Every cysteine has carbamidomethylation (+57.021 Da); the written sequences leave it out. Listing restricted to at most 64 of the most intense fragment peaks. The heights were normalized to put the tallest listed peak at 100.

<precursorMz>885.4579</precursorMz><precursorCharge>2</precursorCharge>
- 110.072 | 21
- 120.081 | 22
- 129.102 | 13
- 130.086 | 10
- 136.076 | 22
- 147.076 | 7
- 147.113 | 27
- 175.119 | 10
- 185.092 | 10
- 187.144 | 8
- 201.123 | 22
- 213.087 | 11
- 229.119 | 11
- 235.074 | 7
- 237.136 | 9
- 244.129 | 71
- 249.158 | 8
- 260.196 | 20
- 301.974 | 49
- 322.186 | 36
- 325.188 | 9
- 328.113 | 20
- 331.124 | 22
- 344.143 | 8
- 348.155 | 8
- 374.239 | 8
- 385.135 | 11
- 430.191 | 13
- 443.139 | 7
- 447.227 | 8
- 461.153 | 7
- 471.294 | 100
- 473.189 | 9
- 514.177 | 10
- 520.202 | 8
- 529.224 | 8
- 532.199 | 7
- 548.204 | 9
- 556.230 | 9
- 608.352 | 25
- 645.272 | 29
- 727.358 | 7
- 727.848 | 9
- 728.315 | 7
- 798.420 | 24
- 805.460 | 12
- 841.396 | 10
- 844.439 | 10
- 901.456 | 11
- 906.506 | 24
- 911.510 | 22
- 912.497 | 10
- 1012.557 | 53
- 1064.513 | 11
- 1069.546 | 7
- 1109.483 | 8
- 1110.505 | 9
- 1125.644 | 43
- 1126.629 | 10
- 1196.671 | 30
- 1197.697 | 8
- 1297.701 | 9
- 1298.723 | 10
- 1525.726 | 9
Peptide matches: {"IDDETALTLW[+3.9949]HPNLK": "90%"}
Chemical formula: C79H124N20O26; Matched intensity: 47%; Organism: Arabidopsis thaliana; Neutral mass: 1768.901 Da
Fragment assignments: 110.072 -> immonium H, 129.102 -> y1-H2O, 130.086 -> y1-NH3, 147.113 -> y1, 201.123 -> a2, 229.119 -> b2, 260.196 -> y2, 325.188 -> int(PNL), 344.143 -> b3, 374.239 -> y3, 461.153 -> int(DDET), 471.294 -> y4, 473.189 -> b4, 556.230 -> b5-H2O, 608.352 -> y5, 645.272 -> b6, 798.420 -> y6, 841.396 -> b8-H2O, 911.510 -> y7, 1012.557 -> y8, 1125.644 -> y9, 1196.671 -> y10

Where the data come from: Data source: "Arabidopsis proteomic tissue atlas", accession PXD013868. The analysed material came from Arabidopsis thaliana. Recorded for this sample: strain: Columbia-0; genotype: wild type. The proteins had been digested by trypsin. Acquired on Q Exactive HF with HCD.